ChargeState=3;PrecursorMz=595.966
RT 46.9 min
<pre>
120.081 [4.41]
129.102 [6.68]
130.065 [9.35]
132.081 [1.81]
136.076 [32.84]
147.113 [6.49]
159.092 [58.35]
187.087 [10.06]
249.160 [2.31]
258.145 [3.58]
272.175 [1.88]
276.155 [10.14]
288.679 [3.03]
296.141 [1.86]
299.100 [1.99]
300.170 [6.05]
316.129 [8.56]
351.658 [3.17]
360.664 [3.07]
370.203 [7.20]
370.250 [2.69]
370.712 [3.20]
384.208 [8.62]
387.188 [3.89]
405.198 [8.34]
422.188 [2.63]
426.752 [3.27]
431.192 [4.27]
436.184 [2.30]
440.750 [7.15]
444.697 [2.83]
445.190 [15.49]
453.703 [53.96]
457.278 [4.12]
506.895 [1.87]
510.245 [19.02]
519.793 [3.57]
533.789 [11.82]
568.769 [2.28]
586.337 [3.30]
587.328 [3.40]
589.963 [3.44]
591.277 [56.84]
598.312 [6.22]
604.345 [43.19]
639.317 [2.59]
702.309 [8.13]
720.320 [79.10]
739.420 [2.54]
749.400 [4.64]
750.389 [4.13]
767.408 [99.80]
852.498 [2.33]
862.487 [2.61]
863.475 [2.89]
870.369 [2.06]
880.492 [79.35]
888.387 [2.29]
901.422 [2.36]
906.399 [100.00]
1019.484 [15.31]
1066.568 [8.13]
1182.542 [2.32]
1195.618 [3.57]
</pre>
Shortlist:
1) KLQSFYLWEWEEK - near certain
Modifications: none
Calculated monoisotopic mass: 1784.8774 Da
Order not shown by the fragments: K1-S4
Peak labels: 120.08 is immonium F; 129.10 is y1-H2O; 136.08 is immonium Y; 147.11 is y1; 159.09 is immonium W; 258.15 is y2-H2O; 272.18 is int(LW-CO); 276.16 is y2; 296.14 is y4^2+; 300.17 is int(LW); 316.13 is int(WE); 351.66 is y5-H2O^2+; 360.66 is y5^2+; 384.21 is b6^2+; 387.19 is y3-H2O; 405.20 is y3; 440.75 is b7^2+; 444.70 is y6-H2O^2+; 445.19 is y6-NH3^2+; 453.70 is y6^2+; 457.28 is b4; 510.25 is y7^2+; 533.79 is b8^2+; 586.34 is b5-H2O; 589.96 is precursor-H2O^3+; 591.28 is y4; 598.31 is b9^2+; 604.35 is b5; 702.31 is y5-H2O; 720.32 is y5; 749.40 is b6-H2O; 750.39 is b6-NH3; 767.41 is b6; 852.50 is a7; 862.49 is b7-H2O; 880.49 is b7; 888.39 is y6-H2O; 906.40 is y6; 1019.48 is y7; 1066.57 is b8; 1182.54 is y8; 1195.62 is b9

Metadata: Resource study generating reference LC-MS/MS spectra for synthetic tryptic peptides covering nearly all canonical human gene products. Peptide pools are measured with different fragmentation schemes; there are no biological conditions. Sample conditions: run type: standard. Fragmentation technique: HCD. No biological sample was used; the peptides were synthesised.